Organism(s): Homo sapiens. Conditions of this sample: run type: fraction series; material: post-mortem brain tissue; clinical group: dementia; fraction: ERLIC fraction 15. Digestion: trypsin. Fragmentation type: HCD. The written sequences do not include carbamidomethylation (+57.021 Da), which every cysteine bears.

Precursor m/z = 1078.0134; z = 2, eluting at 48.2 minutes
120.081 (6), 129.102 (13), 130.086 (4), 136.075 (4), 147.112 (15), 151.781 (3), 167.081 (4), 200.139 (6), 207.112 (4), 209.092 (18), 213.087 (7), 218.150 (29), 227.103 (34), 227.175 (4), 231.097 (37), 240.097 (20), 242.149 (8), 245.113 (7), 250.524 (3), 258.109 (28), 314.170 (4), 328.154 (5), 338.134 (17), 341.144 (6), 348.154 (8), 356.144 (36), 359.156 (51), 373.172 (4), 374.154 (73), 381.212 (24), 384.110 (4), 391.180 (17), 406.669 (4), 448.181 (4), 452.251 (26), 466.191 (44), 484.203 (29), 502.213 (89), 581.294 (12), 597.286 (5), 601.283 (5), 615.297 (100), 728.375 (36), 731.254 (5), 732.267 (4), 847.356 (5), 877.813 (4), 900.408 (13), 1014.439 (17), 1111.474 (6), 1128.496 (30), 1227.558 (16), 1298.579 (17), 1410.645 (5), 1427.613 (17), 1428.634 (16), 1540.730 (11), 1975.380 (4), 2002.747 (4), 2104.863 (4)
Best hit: (+42.01)-TTEQLIEAVNNGDFEAYAK
Match probability: 0.99
Next best: nothing close
Mods: acetylation on the N-terminus
Calculated monoisotopic mass: 2154.0117 Da
Matched intensity: 81%
Bonds covered: 15 of 18
Protein: Calcium/calmodulin-dependent protein kinase type II subunit beta (CAMK2B, Q13554)
Protein positions: 541-559
Precursor neutral mass: 2154.012 Da
Identified fragments: y(1) = 147.112, y(2) = 218.150, y(3) = 381.212, y(4) = 452.251, y(5) = 581.294, y(8) = 900.408, y(9) = 1014.439, y(10) = 1128.496, y(11) = 1227.558, y(12) = 1298.579, y(14) = 1540.730, b(2) = 245.113, b(3) = 374.154, b(4) = 502.213, b(5) = 615.297, b(6) = 728.375, y(1)-H2O = 129.102, y(1)-NH3 = 130.086, y(2)-H2O = 200.139, y(10)-NH3 = 1111.474, b(2)-H2O = 227.103, b(3)-H2O = 356.144, b(4)-H2O = 484.203, b(5)-H2O = 597.286, b(13)-NH3 = 1410.645, internal TE-H2O = 213.087, internal LI = 227.175, internal TE = 231.097, internal EQ-H2O = 240.097, internal QL = 242.149, internal EQ = 258.109, internal IEA = 314.170, internal TEQ-H2O = 341.144, internal FEA = 348.154, internal TEQ = 359.156, Imm-F = 120.081, Imm-Y = 136.075